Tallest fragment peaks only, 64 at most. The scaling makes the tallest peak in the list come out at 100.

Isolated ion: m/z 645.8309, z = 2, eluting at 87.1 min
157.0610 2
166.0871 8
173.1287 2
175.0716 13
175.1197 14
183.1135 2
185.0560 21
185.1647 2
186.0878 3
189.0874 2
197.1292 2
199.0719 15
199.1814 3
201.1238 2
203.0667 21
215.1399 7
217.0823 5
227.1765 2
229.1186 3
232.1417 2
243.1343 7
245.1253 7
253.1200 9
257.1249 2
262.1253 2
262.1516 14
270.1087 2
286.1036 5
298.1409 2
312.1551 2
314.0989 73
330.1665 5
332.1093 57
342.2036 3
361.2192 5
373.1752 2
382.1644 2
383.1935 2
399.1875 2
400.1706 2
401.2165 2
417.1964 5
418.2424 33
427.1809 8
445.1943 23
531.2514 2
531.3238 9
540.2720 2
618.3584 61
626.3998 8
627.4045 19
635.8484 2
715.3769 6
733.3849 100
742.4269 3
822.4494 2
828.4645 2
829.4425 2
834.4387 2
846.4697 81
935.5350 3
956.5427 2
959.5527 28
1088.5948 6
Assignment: DSELLDSLGVSR
Certainty: firm, 99%
PTMs: none; Elemental formula: C53H91N15O22; Precursor mass error: +0.7 ppm; Bond coverage: 10 of 11; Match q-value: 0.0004; Protein: ABC transporter (THAPSDRAFT_27557, B8BYH1); Location: 315-326
Fragment annotation: 175.1197 (y1), 262.1516 (y2), 361.2192 (y3), 418.2424 (y4), 531.3238 (y5), 618.3584 (y6), 733.3849 (y7), 846.4697 (y8), 959.5527 (y9), 1088.5948 (y10), 203.0667 (b2), 332.1093 (b3), 445.1943 (b4), 245.1253 (y2-17), 401.2165 (y4-17), 715.3769 (y7-18), 828.4645 (y8-18), 829.4425 (y8-17), 185.0560 (b2-18), 314.0989 (b3-18), 427.1809 (b4-18), 540.2720 (b5-18), 175.0716 (a2), 417.1964 (a4), 173.1287 (internal-SL-28), 183.1135 (internal-SL-18), 189.0874 (internal-SE-28), 199.0719 (internal-SE-18), 199.1814 (internal-LL-28), 201.1238 (internal-SL), 215.1399 (internal-EL-28), 217.0823 (internal-SE), 227.1765 (internal-LL), 229.1186 (internal-LD), 243.1343 (internal-EL), 312.1551 (internal-SEL-18), 330.1665 (internal-SEL), 342.2036 (internal-LLD), 373.1752 (internal-DSLG)

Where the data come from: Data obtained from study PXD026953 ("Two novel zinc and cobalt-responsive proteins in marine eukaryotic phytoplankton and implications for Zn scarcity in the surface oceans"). Experimental condition: organism: Thalassiosira pseudonana; strain: CCMP1335; material: whole cells; treatment: cobalt added (no zinc); time: log phase; medium: EDTA-buffered trace metal seawater medium. Protein digestion was performed with trypsin. Instrument used: Q Exactive.